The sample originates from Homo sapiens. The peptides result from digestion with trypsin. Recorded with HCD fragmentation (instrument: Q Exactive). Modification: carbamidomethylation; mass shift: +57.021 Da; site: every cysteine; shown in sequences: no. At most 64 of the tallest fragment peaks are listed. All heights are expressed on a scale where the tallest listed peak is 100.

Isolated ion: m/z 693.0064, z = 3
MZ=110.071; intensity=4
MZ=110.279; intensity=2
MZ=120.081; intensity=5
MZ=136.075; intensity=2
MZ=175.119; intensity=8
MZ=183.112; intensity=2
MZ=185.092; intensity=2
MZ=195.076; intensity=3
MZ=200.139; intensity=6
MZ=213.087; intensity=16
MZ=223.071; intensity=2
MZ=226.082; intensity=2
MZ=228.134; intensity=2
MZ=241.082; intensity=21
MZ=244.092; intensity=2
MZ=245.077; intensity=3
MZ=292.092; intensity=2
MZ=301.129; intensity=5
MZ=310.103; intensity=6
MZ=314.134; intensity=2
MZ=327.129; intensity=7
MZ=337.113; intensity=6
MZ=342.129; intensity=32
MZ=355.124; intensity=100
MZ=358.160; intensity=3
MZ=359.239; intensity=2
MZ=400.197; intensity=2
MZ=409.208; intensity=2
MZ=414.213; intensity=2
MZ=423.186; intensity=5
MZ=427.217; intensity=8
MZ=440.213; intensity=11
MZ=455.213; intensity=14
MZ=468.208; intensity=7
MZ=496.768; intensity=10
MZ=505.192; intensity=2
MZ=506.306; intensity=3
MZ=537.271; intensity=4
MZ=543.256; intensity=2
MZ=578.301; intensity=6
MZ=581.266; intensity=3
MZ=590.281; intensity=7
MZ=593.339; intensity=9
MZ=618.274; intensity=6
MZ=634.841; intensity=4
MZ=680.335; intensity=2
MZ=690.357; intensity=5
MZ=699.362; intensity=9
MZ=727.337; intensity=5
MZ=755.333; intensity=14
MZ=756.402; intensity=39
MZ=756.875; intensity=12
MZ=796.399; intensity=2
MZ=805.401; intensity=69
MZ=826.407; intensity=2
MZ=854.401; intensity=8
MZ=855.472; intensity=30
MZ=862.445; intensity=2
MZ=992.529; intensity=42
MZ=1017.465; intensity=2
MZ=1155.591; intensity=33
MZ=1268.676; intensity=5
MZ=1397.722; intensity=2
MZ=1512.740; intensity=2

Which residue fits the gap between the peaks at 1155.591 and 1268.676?
Gap of 113.085 observed, consistent with residue mass 113.084 for leucine or isoleucine (L/I).

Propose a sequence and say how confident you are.
[Gln->pyro-Glu]-QENLPDEIYHVYSFALR
Assignment confidence: 0.99

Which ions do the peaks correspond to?
y1 (175.12), y3 (359.24), y4 (506.31), y5 (593.34), y6 (756.40), y7 (855.47), y8 (992.53), y8++ (496.77), y9 (1155.59), y9++ (578.30), y10 (1268.68), y10++ (634.84), y11 (1397.72), y11++ (699.36), y12 (1512.74), y12++ (756.88), y13++ (805.40), b2 (241.08), b3 (355.12), b4 (468.21), y11-H2O++ (690.36), y13-H2O++ (796.40), b2-H2O (223.07), b3-H2O (337.11), a2 (213.09), a3 (327.13), a4 (440.21), internal NL-CO (200.14), internal EN-H2O (226.08), internal NL (228.13), internal EN (244.09), internal DE (245.08), internal YH (301.13), internal PDE (342.13), internal DEI (358.16), internal YHV (400.20), internal IYH (414.21), internal LPDE (455.21), internal EIYH (543.26), internal PDEIY (618.27), internal PDEIYH (755.33), imm. H (110.07), imm. F (120.08), imm. Y (136.08)

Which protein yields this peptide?
N-terminal Xaa-Pro-Lys N-methyltransferase 1 (NTMT1, Q9BV86), residues 207 to 223.

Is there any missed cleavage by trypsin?
No missed cleavages.

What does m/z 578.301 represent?
The peak at m/z 578.301 is y9++: the last 9 residues (YHVYSFALR), charge 2+.

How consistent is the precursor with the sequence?
Compared with the calculated m/z (693.0057), the error amounts to +1.0 ppm.